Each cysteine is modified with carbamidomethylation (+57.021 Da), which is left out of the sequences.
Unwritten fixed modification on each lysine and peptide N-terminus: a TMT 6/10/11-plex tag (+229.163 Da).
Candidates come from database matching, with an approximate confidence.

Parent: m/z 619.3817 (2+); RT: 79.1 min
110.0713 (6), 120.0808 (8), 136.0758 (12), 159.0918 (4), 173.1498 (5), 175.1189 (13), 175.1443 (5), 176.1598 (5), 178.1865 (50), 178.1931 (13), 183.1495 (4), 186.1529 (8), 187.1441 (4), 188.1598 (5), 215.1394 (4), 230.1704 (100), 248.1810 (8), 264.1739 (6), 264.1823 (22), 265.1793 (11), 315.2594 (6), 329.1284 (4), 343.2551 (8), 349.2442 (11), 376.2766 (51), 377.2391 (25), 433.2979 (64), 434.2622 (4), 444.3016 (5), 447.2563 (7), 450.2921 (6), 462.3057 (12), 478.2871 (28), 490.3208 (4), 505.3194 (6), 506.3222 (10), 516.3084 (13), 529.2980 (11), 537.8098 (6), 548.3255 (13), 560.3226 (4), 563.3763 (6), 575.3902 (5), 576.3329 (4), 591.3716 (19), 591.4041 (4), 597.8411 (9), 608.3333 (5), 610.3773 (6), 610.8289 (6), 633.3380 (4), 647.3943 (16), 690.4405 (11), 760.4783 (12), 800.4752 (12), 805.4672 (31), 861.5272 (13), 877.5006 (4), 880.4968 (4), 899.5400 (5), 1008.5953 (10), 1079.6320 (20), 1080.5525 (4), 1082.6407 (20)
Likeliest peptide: FTIVDGK
Conf.: 99%
Other candidates: none
Elemental formula: C52[13C]8H98N10[15N]2O15
Calculated monoisotopic mass: 1236.7484 Da
Error: +0.4 ppm
Matched intensity: 51%
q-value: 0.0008
Measured neutral mass: 1236.749 Da
Order taken from the database: none
Peak labels:
Imm-F: 120.08
tag ion: 230.17
a1: 349.24
y1: 376.28
b1: 377.24
y2: 433.30
a2: 450.29
b2: 478.29
y3: 548.33
a3: 563.38
b3: 591.37
p-H2O++: 610.38
y4: 647.39
b4: 690.44
y5: 760.48
b5: 805.47
y6: 861.53

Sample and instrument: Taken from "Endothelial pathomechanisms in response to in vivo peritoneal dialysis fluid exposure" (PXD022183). Source organism: Homo sapiens. Cleaved with trypsin. Run on Q Exactive, fragmented with HCD.